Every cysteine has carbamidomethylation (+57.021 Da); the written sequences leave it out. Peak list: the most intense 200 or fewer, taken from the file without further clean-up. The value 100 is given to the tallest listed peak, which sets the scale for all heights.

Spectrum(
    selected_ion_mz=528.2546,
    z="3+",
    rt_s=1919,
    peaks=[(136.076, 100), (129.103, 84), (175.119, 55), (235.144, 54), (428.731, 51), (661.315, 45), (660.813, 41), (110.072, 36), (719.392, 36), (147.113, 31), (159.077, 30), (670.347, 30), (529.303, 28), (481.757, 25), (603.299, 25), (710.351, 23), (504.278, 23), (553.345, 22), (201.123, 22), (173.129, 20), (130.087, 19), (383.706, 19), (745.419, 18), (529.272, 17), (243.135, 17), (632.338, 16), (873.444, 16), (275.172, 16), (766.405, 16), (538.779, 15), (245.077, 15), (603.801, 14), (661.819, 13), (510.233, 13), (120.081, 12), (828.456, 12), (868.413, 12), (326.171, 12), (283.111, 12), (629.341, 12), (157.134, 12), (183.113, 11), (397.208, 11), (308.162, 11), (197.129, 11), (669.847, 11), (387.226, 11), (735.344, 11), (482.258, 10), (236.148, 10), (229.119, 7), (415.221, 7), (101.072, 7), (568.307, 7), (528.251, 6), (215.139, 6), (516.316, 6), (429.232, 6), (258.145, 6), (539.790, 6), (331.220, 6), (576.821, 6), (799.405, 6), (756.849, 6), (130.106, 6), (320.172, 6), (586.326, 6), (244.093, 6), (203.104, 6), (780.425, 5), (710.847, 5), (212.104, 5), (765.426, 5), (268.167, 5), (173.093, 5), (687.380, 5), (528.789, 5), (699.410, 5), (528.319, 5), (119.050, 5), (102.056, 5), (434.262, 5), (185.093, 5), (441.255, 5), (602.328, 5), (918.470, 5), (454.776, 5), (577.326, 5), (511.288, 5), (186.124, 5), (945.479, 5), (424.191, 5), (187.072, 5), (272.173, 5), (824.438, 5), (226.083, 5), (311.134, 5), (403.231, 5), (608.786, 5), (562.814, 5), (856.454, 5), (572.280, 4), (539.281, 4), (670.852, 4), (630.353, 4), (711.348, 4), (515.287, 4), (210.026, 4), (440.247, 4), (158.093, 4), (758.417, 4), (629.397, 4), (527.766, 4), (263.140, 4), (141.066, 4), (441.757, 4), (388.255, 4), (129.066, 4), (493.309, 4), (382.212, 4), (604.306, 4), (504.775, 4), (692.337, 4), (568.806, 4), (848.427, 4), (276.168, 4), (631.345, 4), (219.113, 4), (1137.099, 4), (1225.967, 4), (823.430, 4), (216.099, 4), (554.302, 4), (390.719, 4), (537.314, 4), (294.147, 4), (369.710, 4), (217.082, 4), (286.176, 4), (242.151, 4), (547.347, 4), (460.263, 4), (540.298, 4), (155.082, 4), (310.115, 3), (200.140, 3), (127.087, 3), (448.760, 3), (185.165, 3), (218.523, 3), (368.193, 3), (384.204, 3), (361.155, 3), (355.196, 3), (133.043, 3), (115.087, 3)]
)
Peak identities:
102.056	imm E
136.076	imm Y
158.093	y1-NH3
175.119	y1
235.144	a2
236.148	a2 13C
263.140	b2
331.220	y2
460.263	y3
481.757	y7++
482.258	y7++ 13C
538.779	y8++
539.281	y8++ 13C
572.280	y4-NH3
603.299	y9++
603.801	y9++ 13C
604.306	y9++ 13C2
660.813	y10++
661.315	y10++ 13C
661.819	y10++ 13C2
710.351	y11++
710.847	y11++ 13C
711.348	y11++ 13C2
735.344	y5-NH3
848.427	y6-NH3
945.479	y7-NH3
Best hit: YVDENPLYEERR, 99%
Mods: none | Monoisotopic mass: 1581.7423 Da | Explained intensity: 30% | Cleavages seen: 8 of 11 | Order not fixed by the main ion series: P6-E9

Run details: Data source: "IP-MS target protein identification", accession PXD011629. Antibody cross-linked to CNBr-activated Sepharose 4B, pull-down from membrane or nuclear extracts; target band excised from Coomassie-stained SDS-PAGE, in-gel digested; LC-MS/MS on Q Exactive or LTQ Orbitrap Velos. The sample: material: SDS-PAGE gel band of immunoprecipitate; treatment: immunoprecipitation with monoclonal antibody; extract: antibody pull-down, in-gel digest. Digestion enzyme: trypsin. Fragmentation was carried out by HCD.